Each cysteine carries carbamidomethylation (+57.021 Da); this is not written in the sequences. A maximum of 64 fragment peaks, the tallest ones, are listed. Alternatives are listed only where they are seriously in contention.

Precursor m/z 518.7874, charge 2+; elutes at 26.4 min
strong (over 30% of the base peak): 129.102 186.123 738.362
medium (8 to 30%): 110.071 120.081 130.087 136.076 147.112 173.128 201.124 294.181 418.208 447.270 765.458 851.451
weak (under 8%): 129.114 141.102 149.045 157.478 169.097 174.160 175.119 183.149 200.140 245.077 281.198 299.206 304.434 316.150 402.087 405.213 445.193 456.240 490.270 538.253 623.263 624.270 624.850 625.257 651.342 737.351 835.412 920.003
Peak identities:
147.112  y1 +K
294.181  y2 +F
538.253  y4 +DE
651.342  y5 +L
738.362  y6 +S
851.451  y7 +I
490.270  y8²⁺ +K
186.123  b2 +GK
299.206  b3 +I
129.102  y1-H2O
130.087  y1-NH3
405.213  y3-H2O
169.097  b2-NH3
281.198  b3-H2O
316.150  internal-SLD
445.193  internal-SLDE
120.081  Imm-F
Best match: GKISLDEFK
Certainty: firm, 99%
Also possible: none
Monoisotopic mass: 1035.5601 Da | Precursor mass error: +0.2 ppm | Explained intensity: 61% | Bonds covered: 7 of 8 | Precursor neutral mass: 1035.560 Da

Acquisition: The sample: organism: Plasmodium falciparum. Digested with trypsin. Fragmentation = HCD.